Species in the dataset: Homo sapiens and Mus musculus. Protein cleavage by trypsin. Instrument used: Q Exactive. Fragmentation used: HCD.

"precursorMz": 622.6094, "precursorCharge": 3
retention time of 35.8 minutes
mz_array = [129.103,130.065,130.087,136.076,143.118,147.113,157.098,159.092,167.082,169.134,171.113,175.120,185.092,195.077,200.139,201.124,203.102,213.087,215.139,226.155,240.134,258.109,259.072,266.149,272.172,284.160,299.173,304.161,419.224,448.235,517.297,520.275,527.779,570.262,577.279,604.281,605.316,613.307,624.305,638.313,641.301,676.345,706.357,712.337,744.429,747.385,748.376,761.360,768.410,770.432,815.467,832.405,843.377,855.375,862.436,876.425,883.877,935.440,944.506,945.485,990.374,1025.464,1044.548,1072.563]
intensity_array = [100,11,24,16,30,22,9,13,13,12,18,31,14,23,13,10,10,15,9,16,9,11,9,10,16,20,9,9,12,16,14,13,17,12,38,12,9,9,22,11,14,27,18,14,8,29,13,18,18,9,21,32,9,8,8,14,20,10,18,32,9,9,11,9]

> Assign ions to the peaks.
175.120  y1
448.235  y3
577.279  y4
676.345  y5
747.385  y6
876.425  y7
855.375  y14++
883.877  y15++
157.098  b2
129.103  a2

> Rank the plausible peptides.
VGC[Carbamidomethyl]DREDSAEAVEC[Carbamidomethyl]LR (almost certain)
Likely interfering peptide: KFEEFQTDMAAHEER [z=3] - y2 304.161, y4 570.262, y5 641.301, y6 712.337, y7 843.377, b8 1025.464